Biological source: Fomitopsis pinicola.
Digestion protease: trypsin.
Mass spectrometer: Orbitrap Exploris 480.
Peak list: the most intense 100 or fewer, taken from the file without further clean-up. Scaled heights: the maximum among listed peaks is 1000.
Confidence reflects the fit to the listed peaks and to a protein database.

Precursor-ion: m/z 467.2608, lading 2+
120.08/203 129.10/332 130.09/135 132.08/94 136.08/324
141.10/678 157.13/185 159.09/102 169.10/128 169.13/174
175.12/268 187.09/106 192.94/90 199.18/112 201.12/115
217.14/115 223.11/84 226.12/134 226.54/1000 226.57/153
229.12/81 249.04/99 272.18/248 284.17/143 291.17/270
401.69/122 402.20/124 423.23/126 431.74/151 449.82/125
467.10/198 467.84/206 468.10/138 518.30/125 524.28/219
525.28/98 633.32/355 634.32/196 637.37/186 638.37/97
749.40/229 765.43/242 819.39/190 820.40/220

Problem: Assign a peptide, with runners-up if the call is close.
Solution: APQITTFR (99%)

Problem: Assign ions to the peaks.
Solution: 175.12 y_1 +R, 423.23 y_3 +TF, 524.28 y_4 +T, 637.37 y_5 +I, 765.43 y_6 +Q, 431.74 y_7²⁺ +P, 169.10 b_2 +AP, 141.10 a_2, 120.08 F immonium, 525.28 y_4 isotope, 638.37 y_5 isotope
Probably mixed in: LWDVQSGK [z=2] - 291.17 y_3, 518.30 y_5, 633.32 y_6, 819.39 y_7